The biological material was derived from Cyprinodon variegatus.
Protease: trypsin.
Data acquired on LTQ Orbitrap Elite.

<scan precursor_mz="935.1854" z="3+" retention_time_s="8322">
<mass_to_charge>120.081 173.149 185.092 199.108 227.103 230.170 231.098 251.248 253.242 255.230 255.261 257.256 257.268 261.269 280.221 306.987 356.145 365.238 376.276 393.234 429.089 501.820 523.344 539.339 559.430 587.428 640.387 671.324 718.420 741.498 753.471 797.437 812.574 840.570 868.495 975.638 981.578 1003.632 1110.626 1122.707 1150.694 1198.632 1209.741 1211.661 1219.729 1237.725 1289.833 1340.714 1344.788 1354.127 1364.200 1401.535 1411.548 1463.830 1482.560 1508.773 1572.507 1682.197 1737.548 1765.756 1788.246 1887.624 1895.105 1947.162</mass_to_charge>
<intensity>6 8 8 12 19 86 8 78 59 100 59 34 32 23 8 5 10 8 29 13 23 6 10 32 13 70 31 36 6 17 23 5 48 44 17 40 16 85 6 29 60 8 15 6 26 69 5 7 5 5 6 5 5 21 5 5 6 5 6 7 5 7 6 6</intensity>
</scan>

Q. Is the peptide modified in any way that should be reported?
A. Yes, modified as follows: a TMT 6/10/11-plex tag on the N-terminus, a TMT 6/10/11-plex tag on K1 and a TMT 6/10/11-plex tag on K18.

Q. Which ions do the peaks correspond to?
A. 376.276 (y1 +K[TMT6plex]); 539.339 (y2 +Y); 640.387 (y3 +T); 753.471 (y4 +L); 868.495 (y5 +D); 981.578 (y6 +L); 1110.626 (y7 +E); 1211.661 (y8 +T); 1340.714 (y9 +E); 587.428 (b1 +[TMT6plex]-K[TMT6plex]); 741.498 (b3 +PG); 840.570 (b4 +V); 1003.632 (b5 +Y); 1150.694 (b6 +F); 1237.725 (b7 +S); 1463.830 (b9 +PE); 1219.729 (b7-H2O); 559.430 (a1); 812.574 (a4); 975.638 (a5); 1122.707 (a6); 1209.741 (a7); 356.145 (internal PEE); 120.081 (Imm-F); 230.170 (tag ion)

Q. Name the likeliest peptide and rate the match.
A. [TMT6plex]-K[TMT6plex]PGVYFSPEETELDLTYK[TMT6plex]
Posterior probability: 99%
Alternative assignments: none

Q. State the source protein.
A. Glucose-6-phosphate 1-dehydrogenase (A0A3Q2D628), residues 406 to 423.

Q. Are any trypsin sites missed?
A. Missed sites: 0.